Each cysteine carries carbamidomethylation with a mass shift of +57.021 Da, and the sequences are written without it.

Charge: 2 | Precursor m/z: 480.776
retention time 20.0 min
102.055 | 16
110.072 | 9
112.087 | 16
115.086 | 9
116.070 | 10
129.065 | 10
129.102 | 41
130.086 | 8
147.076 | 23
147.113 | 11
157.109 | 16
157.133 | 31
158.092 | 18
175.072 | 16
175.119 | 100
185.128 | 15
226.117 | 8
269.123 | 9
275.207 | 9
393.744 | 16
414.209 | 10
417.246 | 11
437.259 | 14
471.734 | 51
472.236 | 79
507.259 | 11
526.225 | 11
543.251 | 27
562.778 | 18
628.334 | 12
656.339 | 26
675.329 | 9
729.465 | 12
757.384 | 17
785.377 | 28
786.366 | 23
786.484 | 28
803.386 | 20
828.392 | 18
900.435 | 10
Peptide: SSGGGGVALKK
Probability correct: 99%
Chemical formula: C40H73N13O14
Backbone bonds with an ion: 5 of 10
Source protein: Large neutral amino acids transporter small subunit 2 (Slc7a8, Q9QXW9)
Species: Mus musculus
Precursor neutral mass: 959.537 Da
Peptide ends: one end was not made by the enzyme
Order taken from the database: G4-L9
Peak annotations:
147.113 → y1
275.207 → y2
729.465 → y8
786.484 → y9
393.744 → y9++
437.259 → y10++
175.072 → b2
129.102 → y1-H2O
130.086 → y1-NH3
147.076 → a2

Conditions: The sample was sourced from Mus musculus. enzyme=trypsin.